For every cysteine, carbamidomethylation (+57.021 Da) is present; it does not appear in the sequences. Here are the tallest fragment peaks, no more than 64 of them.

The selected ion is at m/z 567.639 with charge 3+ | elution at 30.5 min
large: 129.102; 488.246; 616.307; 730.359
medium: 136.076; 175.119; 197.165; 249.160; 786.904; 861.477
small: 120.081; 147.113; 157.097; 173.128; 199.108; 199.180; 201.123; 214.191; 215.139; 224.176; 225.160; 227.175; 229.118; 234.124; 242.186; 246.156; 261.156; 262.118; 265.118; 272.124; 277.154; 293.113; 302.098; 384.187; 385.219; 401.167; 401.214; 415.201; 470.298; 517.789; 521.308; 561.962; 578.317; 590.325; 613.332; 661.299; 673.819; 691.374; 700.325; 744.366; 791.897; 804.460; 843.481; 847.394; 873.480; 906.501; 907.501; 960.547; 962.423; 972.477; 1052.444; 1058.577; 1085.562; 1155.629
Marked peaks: 175.119 = y1; 401.214 = y3; 488.246 = y4; 700.325 = y6; 847.394 = y7; 962.423 = y8; 616.307 = y10^2+; 673.819 = y11^2+; 730.359 = y12^2+; 786.904 = y13^2+; 242.186 = b2; 470.298 = b4; 384.187 = y3-NH3; 224.176 = b2-H2O; 225.160 = b2-NH3; 214.191 = a2; 561.962 = prec-NH3^3+; 199.180 = internal-IL-CO; 201.123 = internal-LD-CO; 227.175 = internal-IL; 229.118 = internal-LD; 385.219 = internal-DIR; 120.081 = Imm-F
Sequence: KILDIRDFPDSPER
Chance of being right: 0.99
Other possibilities: none
Theoretical neutral mass: 1699.8893 Da; Matched intensity: 50%; Bonds covered: 10 of 13; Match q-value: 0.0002; Protein: Homoserine dehydrogenase (Cthe_1376, A3DF79); Protein positions: 39-52; Taxon: Acetivibrio thermocellus; Observed mass: 1699.895 Da; Order not fixed by the main ion series: I5-R6, P9-D10, P12-E13

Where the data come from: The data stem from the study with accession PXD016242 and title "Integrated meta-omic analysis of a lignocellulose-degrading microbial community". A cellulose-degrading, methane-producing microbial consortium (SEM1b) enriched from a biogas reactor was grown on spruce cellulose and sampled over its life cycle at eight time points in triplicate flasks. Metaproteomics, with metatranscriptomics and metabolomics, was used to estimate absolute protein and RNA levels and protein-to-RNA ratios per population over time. Protease: trypsin. The measurements used Q Exactive as the mass spectrometer and HCD for fragmentation.